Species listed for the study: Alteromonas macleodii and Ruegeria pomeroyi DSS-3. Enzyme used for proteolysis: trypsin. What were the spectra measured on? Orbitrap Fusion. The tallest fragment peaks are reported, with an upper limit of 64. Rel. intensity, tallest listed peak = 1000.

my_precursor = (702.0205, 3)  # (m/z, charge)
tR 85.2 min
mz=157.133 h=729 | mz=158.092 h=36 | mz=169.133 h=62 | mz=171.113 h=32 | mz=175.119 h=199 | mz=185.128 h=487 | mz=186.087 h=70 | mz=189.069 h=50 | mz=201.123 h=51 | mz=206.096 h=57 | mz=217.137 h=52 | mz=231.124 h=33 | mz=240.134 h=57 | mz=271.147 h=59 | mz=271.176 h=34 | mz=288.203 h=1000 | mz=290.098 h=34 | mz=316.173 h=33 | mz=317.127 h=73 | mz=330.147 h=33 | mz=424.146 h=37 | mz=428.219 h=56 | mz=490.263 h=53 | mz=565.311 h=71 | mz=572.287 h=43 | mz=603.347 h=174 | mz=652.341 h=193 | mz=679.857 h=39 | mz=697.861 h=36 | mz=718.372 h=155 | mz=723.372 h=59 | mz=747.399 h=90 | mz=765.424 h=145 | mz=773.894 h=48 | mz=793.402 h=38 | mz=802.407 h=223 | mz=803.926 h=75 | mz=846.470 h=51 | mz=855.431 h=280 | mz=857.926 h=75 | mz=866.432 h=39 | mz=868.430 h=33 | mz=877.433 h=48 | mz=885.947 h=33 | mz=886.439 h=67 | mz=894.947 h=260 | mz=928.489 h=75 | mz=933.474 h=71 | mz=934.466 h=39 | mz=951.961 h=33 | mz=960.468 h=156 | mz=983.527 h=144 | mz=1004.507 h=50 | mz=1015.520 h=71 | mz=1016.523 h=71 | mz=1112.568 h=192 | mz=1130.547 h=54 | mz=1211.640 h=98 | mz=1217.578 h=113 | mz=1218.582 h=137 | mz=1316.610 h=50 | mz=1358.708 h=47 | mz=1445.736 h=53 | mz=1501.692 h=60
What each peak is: a2 (157.133), y1-NH3 (158.092), y1 (175.119), b2 (185.128), internal GQ (186.087), internal MG (189.069), internal LS (201.123), y2-NH3 (271.176), y2 (288.203), b3 (316.173), internal MGQ (317.127), y7²⁺ (428.219), y4 (490.263), y5 (603.347), y11²⁺ (679.857), y6 (718.372), y12²⁺ (723.372), y13²⁺ (773.894), y14-H2O²⁺ (793.402), y14²⁺ (802.407), y7 (855.431), y15-NH3²⁺ (857.926), y15²⁺ (866.432), y16-H2O²⁺ (885.947), y16-NH3²⁺ (886.439), y16²⁺ (894.947), y17-NH3²⁺ (951.961), y17²⁺ (960.468), y8 (983.527), y9 (1112.568), y10 (1211.640), y11 (1358.708), y12 (1445.736)
Candidate sequences:
* ALMGQGTSFVEKHDLSDLR: confident
Mods: none | Share of listed intensity explained: 71% | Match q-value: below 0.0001 | Taxon: Ruegeria pomeroyi | Neutral mass: 2103.040 Da | Order not fixed by the main ion series: A1-L2, S16-D17